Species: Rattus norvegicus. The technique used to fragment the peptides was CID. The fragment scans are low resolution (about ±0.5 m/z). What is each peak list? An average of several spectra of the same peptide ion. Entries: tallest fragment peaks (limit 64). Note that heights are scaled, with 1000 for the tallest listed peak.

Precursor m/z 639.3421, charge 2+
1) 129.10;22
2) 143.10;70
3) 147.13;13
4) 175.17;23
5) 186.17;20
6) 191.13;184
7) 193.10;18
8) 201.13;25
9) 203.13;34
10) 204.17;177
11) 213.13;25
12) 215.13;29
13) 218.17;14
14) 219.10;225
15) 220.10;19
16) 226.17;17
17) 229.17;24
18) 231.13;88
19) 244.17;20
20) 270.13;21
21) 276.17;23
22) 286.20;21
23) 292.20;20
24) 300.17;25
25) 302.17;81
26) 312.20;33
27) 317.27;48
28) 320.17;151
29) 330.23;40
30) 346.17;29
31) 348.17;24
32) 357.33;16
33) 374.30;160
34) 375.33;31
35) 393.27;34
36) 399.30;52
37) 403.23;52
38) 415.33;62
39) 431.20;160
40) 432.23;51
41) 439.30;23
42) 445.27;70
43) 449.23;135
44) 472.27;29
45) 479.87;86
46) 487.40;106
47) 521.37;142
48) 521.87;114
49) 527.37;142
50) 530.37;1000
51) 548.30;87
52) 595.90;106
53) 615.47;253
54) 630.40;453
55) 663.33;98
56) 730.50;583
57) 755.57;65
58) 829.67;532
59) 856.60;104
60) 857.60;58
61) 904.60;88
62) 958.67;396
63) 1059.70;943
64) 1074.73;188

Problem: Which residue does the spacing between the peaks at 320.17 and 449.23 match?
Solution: Spacing 129.06 -> glutamate (E), residue mass 129.04.

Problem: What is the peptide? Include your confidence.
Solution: SMTEVDKLGIGK
Confidence: 99%
Competing matches: n/a

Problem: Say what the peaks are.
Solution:
147.13 y1
204.17 y2
317.27 y3
374.30 y4
487.40 y5
615.47 y6
730.50 y7
829.67 y8
415.33 y8++
958.67 y9
479.87 y9++
1059.70 y10
595.90 y11++
219.10 b2
320.17 b3
449.23 b4
548.30 b5
663.33 b6
904.60 b8
1074.73 b10
129.10 y1-H2O
186.17 y2-H2O
300.17 y3-NH3
521.37 y10-H2O++
201.13 b2-H2O
302.17 b3-H2O
431.20 b4-H2O
191.13 a2
292.20 a3
530.37 y10++ or b5-H2O
630.40 precursor-H2O++
375.33 y4 isotope